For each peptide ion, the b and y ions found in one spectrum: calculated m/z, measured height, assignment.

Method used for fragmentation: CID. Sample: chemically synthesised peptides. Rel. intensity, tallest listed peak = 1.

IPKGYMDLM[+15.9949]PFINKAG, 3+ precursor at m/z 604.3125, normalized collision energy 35
<pre>
170.123 ... 0.01 (b(3)^2+)
195.111 ... 0.01 (y(4)^2+)
198.634 ... 0.01 (b(4)^2+)
211.144 ... 0.02 (b(2))
275.171 ... 0.02 (y(3))
280.166 ... 0.01 (b(5)^2+)
325.187 ... 0.01 (y(6)^2+)
339.239 ... 0.01 (b(3))
373.713 ... 0.63 (y(7)^2+)
389.214 ... 0.05 (y(4))
396.261 ... 0.01 (b(4))
403.199 ... 0.01 (b(7)^2+)
447.231 ... 0.18 (y(8)^2+)
459.741 ... 0.03 (b(8)^2+)
502.298 ... 0.24 (y(5))
503.773 ... 0.12 (y(9)^2+)
533.259 ... 0.62 (b(9)^2+)
559.324 ... 0.03 (b(5))
561.287 ... 0.03 (y(10)^2+)
581.785 ... 0.04 (b(10)^2+)
626.807 ... 0.01 (y(11)^2+)
649.367 ... 0.05 (y(6))
655.320 ... 0.08 (b(11)^2+)
690.364 ... 0.02 (b(6))
708.339 ... 0.01 (y(12)^2+)
711.862 ... 0.03 (b(12)^2+)
736.849 ... 0.02 (y(13)^2+)
746.420 ... 1.00 (y(7))
768.883 ... 0.13 (b(13)^2+)
800.897 ... 0.03 (y(14)^2+)
805.391 ... 0.13 (b(7))
832.931 ... 0.12 (b(14)^2+)
849.423 ... 0.07 (y(15)^2+)
868.449 ... 0.02 (b(15)^2+)
893.455 ... 0.04 (y(8))
918.475 ... 0.10 (b(8))
1006.539 ... 0.03 (y(9))
1065.511 ... 0.21 (b(9))
1121.566 ... 0.01 (y(10))
1162.563 ... 0.01 (b(10))
1252.606 ... 0.01 (y(11))
1309.632 ... 0.01 (b(11))
1422.716 ... 0.01 (b(12))
1472.691 ... 0.01 (y(13))
1536.759 ... 0.01 (b(13))
</pre>

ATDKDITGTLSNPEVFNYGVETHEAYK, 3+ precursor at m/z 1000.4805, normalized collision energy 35
<pre>
288.119 ... 0.01 (b(3))
310.176 ... 0.06 (y(2))
324.161 ... 0.02 (y(5)^2+)
373.190 ... 0.02 (b(7)^2+)
381.213 ... 0.04 (y(3))
416.214 ... 0.05 (b(4))
439.206 ... 0.02 (y(7)^2+)
452.225 ... 0.03 (b(9)^2+)
488.740 ... 0.02 (y(8)^2+)
508.767 ... 0.01 (b(10)^2+)
510.256 ... 0.10 (y(4))
517.251 ... 0.07 (y(9)^2+)
531.241 ... 0.10 (b(5))
552.283 ... 0.02 (b(11)^2+)
598.783 ... 0.05 (y(10)^2+)
609.304 ... 0.02 (b(12)^2+)
644.325 ... 0.22 (b(6))
647.315 ... 0.13 (y(5))
722.352 ... 0.04 (b(14)^2+)
729.338 ... 0.17 (y(12)^2+)
745.373 ... 0.16 (b(7))
748.362 ... 0.22 (y(6))
771.886 ... 0.11 (b(15)^2+)
778.873 ... 0.10 (y(13)^2+)
802.394 ... 0.10 (b(8))
843.394 ... 0.06 (y(14)^2+)
845.420 ... 0.08 (b(16)^2+)
877.405 ... 0.44 (y(7))
891.920 ... 0.77 (y(15)^2+)
902.442 ... 0.05 (b(17)^2+)
903.442 ... 0.18 (b(9))
948.942 ... 0.16 (y(16)^2+)
976.473 ... 0.23 (y(8))
983.973 ... 0.21 (b(18)^2+)
992.458 ... 0.02 (y(17)^2+)
1012.484 ... 0.03 (b(19)^2+)
1016.526 ... 0.11 (b(10))
1033.495 ... 0.76 (y(9))
1049.000 ... 0.30 (y(18)^2+)
1099.524 ... 0.15 (y(19)^2+)
1103.558 ... 0.15 (b(11))
1126.540 ... 0.04 (b(21)^2+)
1128.034 ... 0.38 (y(20)^2+)
1178.558 ... 1.00 (y(21)^2+)
1196.558 ... 0.40 (y(10))
1217.601 ... 0.43 (b(12))
1235.100 ... 0.30 (y(22)^2+)
1245.593 ... 0.08 (b(23)^2+)
1292.614 ... 0.52 (y(23)^2+)
1310.114 ... 0.07 (b(24)^2+)
1310.601 ... 0.49 (y(11))
1314.654 ... 0.05 (b(13))
1345.633 ... 0.16 (b(25)^2+)
1356.661 ... 0.04 (y(24)^2+)
1414.175 ... 0.06 (y(25)^2+)
1427.164 ... 0.13 (b(26)^2+)
1443.696 ... 0.06 (b(14))
1457.670 ... 0.53 (y(12))
1464.698 ... 0.02 (y(26)^2+)
1542.765 ... 0.10 (b(15))
1556.738 ... 0.15 (y(13))
1685.781 ... 0.03 (y(14))
1689.833 ... 0.05 (b(16))
1782.833 ... 0.11 (y(15))
1803.876 ... 0.02 (b(17))
1896.876 ... 0.01 (y(16))
1966.939 ... 0.01 (b(18))
1983.908 ... 0.02 (y(17))
</pre>

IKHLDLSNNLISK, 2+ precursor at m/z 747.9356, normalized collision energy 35
<pre>
234.145 ... 0.04 (y(2))
242.186 ... 0.03 (b(2))
347.229 ... 0.03 (y(3))
379.245 ... 0.03 (b(3))
388.219 ... 0.01 (y(7)^2+)
404.240 ... 0.01 (b(7)^2+)
460.313 ... 0.01 (y(4))
461.261 ... 0.01 (b(8)^2+)
492.329 ... 0.06 (b(4))
502.275 ... 0.01 (y(9)^2+)
518.283 ... 0.01 (b(9)^2+)
558.817 ... 0.01 (y(10)^2+)
574.356 ... 0.04 (y(5))
574.825 ... 0.04 (b(10)^2+)
607.356 ... 0.14 (b(5))
627.346 ... 1.00 (y(11)^2+)
631.367 ... 0.05 (b(11)^2+)
674.883 ... 0.05 (b(12)^2+)
688.399 ... 0.05 (y(6))
691.394 ... 0.11 (y(12)^2+)
720.440 ... 0.09 (b(6))
775.431 ... 0.14 (y(7))
807.472 ... 0.03 (b(7))
888.515 ... 0.20 (y(8))
921.515 ... 0.01 (b(8))
1003.542 ... 0.32 (y(9))
1035.558 ... 0.02 (b(9))
1116.626 ... 0.22 (y(10))
1148.642 ... 0.05 (b(10))
1253.685 ... 0.17 (y(11))
1261.726 ... 0.12 (b(11))
1348.758 ... 0.02 (b(12))
</pre>

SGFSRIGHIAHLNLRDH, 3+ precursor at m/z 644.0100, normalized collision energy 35
<pre>
214.106 ... 0.01 (y(3)^2+)
268.135 ... 0.01 (b(5)^2+)
271.104 ... 0.02 (y(2))
292.129 ... 0.02 (b(3))
327.670 ... 0.01 (y(5)^2+)
353.188 ... 0.01 (b(7)^2+)
379.161 ... 0.01 (b(4))
384.212 ... 0.16 (y(6)^2+)
421.717 ... 0.36 (b(8)^2+)
427.205 ... 0.06 (y(3))
452.741 ... 0.44 (y(7)^2+)
478.259 ... 0.39 (b(9)^2+)
488.260 ... 0.24 (y(8)^2+)
513.778 ... 0.45 (b(10)^2+)
535.262 ... 0.13 (b(5))
540.289 ... 0.11 (y(4))
544.802 ... 0.17 (y(9)^2+)
582.307 ... 1.00 (b(11)^2+)
613.331 ... 0.08 (y(10)^2+)
638.849 ... 0.06 (b(12)^2+)
648.346 ... 0.03 (b(6))
654.332 ... 0.48 (y(5))
695.871 ... 0.19 (b(13)^2+)
698.384 ... 0.07 (y(12)^2+)
705.368 ... 0.07 (b(7))
752.413 ... 0.13 (b(14)^2+)
767.416 ... 0.67 (y(6))
776.434 ... 0.01 (y(13)^2+)
819.950 ... 0.03 (y(14)^2+)
830.463 ... 0.15 (b(15)^2+)
842.427 ... 0.39 (b(8))
887.977 ... 0.52 (b(16)^2+)
893.485 ... 0.02 (y(15)^2+)
904.475 ... 0.39 (y(7))
921.995 ... 0.01 (y(16)^2+)
955.511 ... 0.32 (b(9))
975.512 ... 0.20 (y(8))
1026.548 ... 0.54 (b(10))
1088.596 ... 0.01 (y(9))
1163.607 ... 0.01 (b(11))
1276.691 ... 0.01 (b(12))
1390.734 ... 0.01 (b(13))
</pre>

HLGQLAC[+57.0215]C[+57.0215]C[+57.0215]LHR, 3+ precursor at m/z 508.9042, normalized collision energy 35
<pre>
156.593 ... 0.02 (y(2)^2+)
175.119 ... 0.12 (y(1))
213.135 ... 0.02 (y(3)^2+)
251.150 ... 0.27 (b(2))
275.161 ... 0.03 (b(5)^2+)
293.150 ... 0.02 (y(4)^2+)
308.172 ... 0.02 (b(3))
310.679 ... 0.09 (b(6)^2+)
312.178 ... 0.17 (y(2))
373.165 ... 0.09 (y(5)^2+)
390.695 ... 0.08 (b(7)^2+)
425.262 ... 0.16 (y(3))
436.230 ... 0.22 (b(4))
453.181 ... 0.17 (y(6)^2+)
470.710 ... 0.05 (b(8)^2+)
488.699 ... 0.24 (y(7)^2+)
545.241 ... 0.14 (y(8)^2+)
549.314 ... 0.28 (b(5))
550.725 ... 0.08 (b(9)^2+)
585.293 ... 0.24 (y(4))
607.267 ... 0.10 (b(10)^2+)
609.270 ... 0.04 (y(9)^2+)
620.352 ... 0.34 (b(6))
637.781 ... 1.00 (y(10)^2+)
675.797 ... 0.25 (b(11)^2+)
694.323 ... 0.73 (y(11)^2+)
745.323 ... 0.26 (y(5))
780.382 ... 0.08 (b(7))
905.354 ... 0.25 (y(6))
940.413 ... 0.02 (b(8))
976.391 ... 0.09 (y(7))
1089.475 ... 0.02 (y(8))
1100.443 ... 0.05 (b(9))
1213.527 ... 0.04 (b(10))
1217.534 ... 0.01 (y(9))
</pre>

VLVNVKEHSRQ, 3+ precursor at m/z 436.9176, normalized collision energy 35
<pre>
147.076 ... 0.02 (y(1))
152.092 ... 0.01 (y(2)^2+)
213.160 ... 0.11 (b(2))
264.138 ... 0.01 (y(4)^2+)
303.178 ... 0.01 (y(2))
312.228 ... 0.01 (b(3))
327.221 ... 0.01 (b(6)^2+)
328.659 ... 0.01 (y(5)^2+)
390.210 ... 0.02 (y(3))
391.742 ... 0.01 (b(7)^2+)
392.707 ... 0.03 (y(6)^2+)
426.271 ... 0.01 (b(4))
442.241 ... 0.01 (y(7)^2+)
460.272 ... 0.01 (b(8)^2+)
499.262 ... 0.16 (y(8)^2+)
503.788 ... 0.01 (b(9)^2+)
525.340 ... 0.01 (b(5))
527.268 ... 0.01 (y(4))
548.797 ... 1.00 (y(9)^2+)
605.339 ... 0.26 (y(10)^2+)
653.434 ... 0.01 (b(6))
656.311 ... 0.01 (y(5))
782.477 ... 0.01 (b(7))
784.406 ... 0.01 (y(6))
883.474 ... 0.01 (y(7))
1096.586 ... 0.01 (y(9))
</pre>

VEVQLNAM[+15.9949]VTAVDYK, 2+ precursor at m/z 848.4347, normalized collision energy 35
<pre>
310.176 ... 0.23 (y(2))
328.187 ... 0.05 (b(3))
398.216 ... 0.01 (y(7)^2+)
425.203 ... 0.53 (y(3))
456.245 ... 0.08 (b(4))
507.252 ... 0.01 (y(9)^2+)
524.271 ... 0.25 (y(4))
564.274 ... 0.01 (y(10)^2+)
569.329 ... 0.17 (b(5))
595.309 ... 0.30 (y(5))
620.816 ... 0.03 (y(11)^2+)
683.372 ... 0.11 (b(6))
684.845 ... 0.19 (y(12)^2+)
696.356 ... 0.49 (y(6))
734.379 ... 0.59 (y(13)^2+)
754.409 ... 0.13 (b(7))
795.425 ... 0.22 (y(7))
798.901 ... 0.04 (y(14)^2+)
901.445 ... 0.08 (b(8))
942.460 ... 0.34 (y(8))
1000.513 ... 0.18 (b(9))
1013.497 ... 0.43 (y(9))
1101.561 ... 0.11 (b(10))
1127.540 ... 1.00 (y(10))
1172.598 ... 0.15 (b(11))
1240.624 ... 0.56 (y(11))
1271.666 ... 0.44 (b(12))
1368.683 ... 0.16 (y(12))
1386.693 ... 0.14 (b(13))
1467.751 ... 0.04 (y(13))
1549.757 ... 0.06 (b(14))
</pre>

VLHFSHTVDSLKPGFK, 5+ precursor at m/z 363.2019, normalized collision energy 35
<pre>
147.113 ... 0.02 (y(1))
175.613 ... 0.03 (b(3)^2+)
176.105 ... 0.01 (y(3)^2+)
213.160 ... 0.01 (b(2))
224.631 ... 0.19 (y(4)^2+)
241.131 ... 0.02 (b(6)^3+)
249.147 ... 0.02 (b(4)^2+)
259.494 ... 0.02 (y(7)^3+)
274.813 ... 0.03 (b(7)^3+)
288.679 ... 0.02 (y(5)^2+)
292.663 ... 0.17 (b(5)^2+)
294.181 ... 0.01 (y(2))
297.836 ... 0.03 (y(8)^3+)
307.836 ... 0.10 (b(8)^3+)
330.859 ... 0.01 (y(9)^3+)
345.221 ... 0.13 (y(6)^2+)
346.179 ... 0.15 (b(9)^3+)
350.219 ... 0.04 (b(3))
351.203 ... 0.07 (y(3))
364.541 ... 0.01 (y(10)^3+)
375.189 ... 0.02 (b(10)^3+)
388.737 ... 0.23 (y(7)^2+)
411.716 ... 0.23 (b(7)^2+)
412.884 ... 0.05 (b(11)^3+)
439.238 ... 0.06 (y(12)^3+)
446.250 ... 1.00 (y(8)^2+)
448.255 ... 0.22 (y(4))
461.251 ... 0.02 (b(8)^2+)
488.261 ... 0.17 (y(13)^3+)
495.785 ... 0.08 (y(9)^2+)
497.287 ... 0.01 (b(4))
506.940 ... 0.05 (b(14)^3+)
518.764 ... 0.05 (b(9)^2+)
546.308 ... 0.04 (y(10)^2+)
562.280 ... 0.13 (b(10)^2+)
576.350 ... 0.03 (y(5))
584.319 ... 0.01 (b(5))
614.838 ... 0.01 (y(11)^2+)
689.434 ... 0.01 (y(6))
721.378 ... 0.01 (b(6))
776.466 ... 0.01 (y(7))
822.426 ... 0.01 (b(7))
891.493 ... 0.01 (y(8))
921.494 ... 0.01 (b(8))
1036.521 ... 0.01 (b(9))
</pre>

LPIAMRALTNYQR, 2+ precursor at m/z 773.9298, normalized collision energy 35
<pre>
303.178 ... 0.09 (y(2))
324.228 ... 0.07 (b(3))
377.226 ... 0.02 (b(7)^2+)
395.265 ... 0.17 (b(4))
433.230 ... 0.07 (y(7)^2+)
466.241 ... 0.18 (y(3))
511.281 ... 0.09 (y(8)^2+)
526.306 ... 0.10 (b(5))
541.313 ... 0.09 (b(10)^2+)
576.801 ... 0.06 (y(9)^2+)
580.284 ... 0.29 (y(4))
612.319 ... 0.19 (y(10)^2+)
668.861 ... 0.13 (y(11)^2+)
681.331 ... 0.63 (y(5))
682.407 ... 0.48 (b(6))
686.874 ... 0.23 (b(12)^2+)
717.388 ... 0.58 (y(12)^2+)
753.444 ... 0.72 (b(7))
794.416 ... 0.42 (y(6))
865.453 ... 1.00 (y(7))
866.528 ... 0.80 (b(8))
967.576 ... 0.21 (b(9))
1021.554 ... 0.04 (y(8))
1081.619 ... 0.35 (b(10))
1152.594 ... 0.06 (y(9))
1223.631 ... 0.02 (y(10))
1244.682 ... 0.32 (b(11))
1336.715 ... 0.02 (y(11))
1372.741 ... 0.75 (b(12))
1433.768 ... 0.02 (y(12))
</pre>

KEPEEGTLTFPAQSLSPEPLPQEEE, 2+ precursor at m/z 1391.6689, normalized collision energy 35
<pre>
406.146 ... 0.01 (y(3))
484.240 ... 0.08 (b(4))
534.204 ... 0.01 (y(4))
613.283 ... 0.07 (b(5))
631.257 ... 0.69 (y(5))
670.304 ... 0.01 (b(6))
744.341 ... 0.02 (y(6))
758.370 ... 0.01 (b(14)^2+)
771.352 ... 0.03 (b(7))
841.394 ... 0.42 (y(7))
858.428 ... 0.02 (b(16)^2+)
884.436 ... 0.13 (b(8))
970.436 ... 0.03 (y(8))
971.476 ... 0.01 (b(18)^2+)
985.484 ... 0.21 (b(9))
1067.489 ... 0.75 (y(9))
1076.544 ... 0.01 (b(20)^2+)
1125.070 ... 0.01 (b(21)^2+)
1132.552 ... 1.00 (b(10))
1154.521 ... 0.58 (y(10))
1189.100 ... 0.04 (b(22)^2+)
1229.605 ... 0.02 (b(11))
1253.621 ... 0.06 (b(23)^2+)
1267.605 ... 0.09 (y(11))
1300.642 ... 0.10 (b(12))
1318.142 ... 0.13 (b(24)^2+)
1354.637 ... 0.14 (y(12))
1428.701 ... 0.16 (b(13))
1482.696 ... 0.05 (y(13))
1515.733 ... 0.07 (b(14))
1553.733 ... 0.02 (y(14))
1628.817 ... 0.38 (b(15))
1650.786 ... 0.95 (y(15))
1715.849 ... 0.48 (b(16))
1797.854 ... 0.20 (y(16))
1812.901 ... 0.01 (b(17))
1898.902 ... 0.09 (y(17))
1941.944 ... 0.26 (b(18))
</pre>

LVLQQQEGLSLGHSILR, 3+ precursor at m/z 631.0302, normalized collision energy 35
<pre>
201.147 ... 0.02 (y(3)^2+)
213.160 ... 0.06 (b(2))
288.203 ... 0.01 (y(2))
313.193 ... 0.01 (y(5)^2+)
326.244 ... 0.03 (b(3))
341.703 ... 0.01 (y(6)^2+)
398.245 ... 0.02 (y(7)^2+)
401.287 ... 0.01 (y(3))
441.761 ... 0.02 (y(8)^2+)
454.302 ... 0.02 (b(4))
488.319 ... 0.02 (y(4))
498.303 ... 0.02 (y(9)^2+)
526.814 ... 0.03 (y(10)^2+)
582.361 ... 0.04 (b(5))
591.336 ... 0.06 (y(11)^2+)
625.378 ... 0.02 (y(5))
655.365 ... 0.11 (y(12)^2+)
682.399 ... 0.03 (y(6))
702.386 ... 0.02 (b(13)^2+)
710.420 ... 0.12 (b(6))
719.394 ... 0.26 (y(13)^2+)
745.902 ... 0.02 (b(14)^2+)
783.423 ... 0.28 (y(14)^2+)
795.484 ... 0.02 (y(7))
802.444 ... 0.01 (b(15)^2+)
839.965 ... 1.00 (y(15)^2+)
858.986 ... 0.01 (b(16)^2+)
882.516 ... 0.02 (y(8))
889.500 ... 0.04 (y(16)^2+)
896.484 ... 0.02 (b(8))
995.600 ... 0.01 (y(9))
1009.568 ... 0.01 (b(9))
1052.621 ... 0.01 (y(10))
1096.600 ... 0.01 (b(10))
1181.664 ... 0.01 (y(11))
1266.705 ... 0.01 (b(12))
1309.722 ... 0.01 (y(12))
</pre>